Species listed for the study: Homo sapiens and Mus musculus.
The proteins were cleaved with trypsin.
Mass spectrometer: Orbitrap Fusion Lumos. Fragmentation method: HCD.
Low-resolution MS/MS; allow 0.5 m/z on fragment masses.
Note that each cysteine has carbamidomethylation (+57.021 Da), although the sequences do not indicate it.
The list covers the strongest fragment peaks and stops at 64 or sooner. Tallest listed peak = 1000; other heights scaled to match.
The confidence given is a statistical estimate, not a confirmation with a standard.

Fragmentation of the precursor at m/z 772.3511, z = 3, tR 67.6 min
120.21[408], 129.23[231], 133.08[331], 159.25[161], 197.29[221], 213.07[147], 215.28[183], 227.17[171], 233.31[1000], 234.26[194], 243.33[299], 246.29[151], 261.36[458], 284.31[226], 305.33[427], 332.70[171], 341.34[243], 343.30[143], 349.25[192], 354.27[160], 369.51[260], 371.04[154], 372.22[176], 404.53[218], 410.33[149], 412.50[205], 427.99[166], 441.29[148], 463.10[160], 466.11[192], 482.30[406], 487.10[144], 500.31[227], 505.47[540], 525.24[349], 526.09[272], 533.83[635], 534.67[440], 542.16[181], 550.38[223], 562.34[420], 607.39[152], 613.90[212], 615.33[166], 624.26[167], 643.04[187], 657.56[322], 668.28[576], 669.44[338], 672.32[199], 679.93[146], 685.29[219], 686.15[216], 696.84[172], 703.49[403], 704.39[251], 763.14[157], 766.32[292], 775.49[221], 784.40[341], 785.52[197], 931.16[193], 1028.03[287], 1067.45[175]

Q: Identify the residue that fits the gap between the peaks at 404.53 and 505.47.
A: Spacing 100.94 -> threonine (T), residue mass 101.05.

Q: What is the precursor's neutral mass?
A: 2314.031 Da, from (m/z − 1.00728) × 3.

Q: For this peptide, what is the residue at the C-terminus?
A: K (lysine).

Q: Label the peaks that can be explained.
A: 305.33 -> y3 +GTK, 404.53 -> y4 +V, 505.47 -> y5 +T, 668.28 -> y6 +Y, 427.99 -> y7^2 +W, 533.83 -> y9^2 +PD, 562.34 -> y10^2 +G, 1028.03 -> y18^2, 261.36 -> b2 +FI, 657.56 -> b6, 129.23 -> y1-H2O, 243.33 -> b2-H2O, 233.31 -> a2, 120.21 -> imm F, 159.25 -> imm W

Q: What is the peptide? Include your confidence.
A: FIPEGLQCSCGPDWYTVGTK
Probability correct: 99%

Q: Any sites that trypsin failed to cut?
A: Count: 0.

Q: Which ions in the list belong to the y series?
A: y3, y4, y5, y6, y7, y9, y10 and y18.

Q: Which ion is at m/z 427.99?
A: The peak at m/z 427.99 is y7^2: the last 7 residues (WYTVGTK), charge 2+.

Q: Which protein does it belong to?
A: Short-wave-sensitive opsin 1 (OPN1SW, P03999, Homo sapiens), residues 172 to 191 (other genes whose proteins hold it: 1).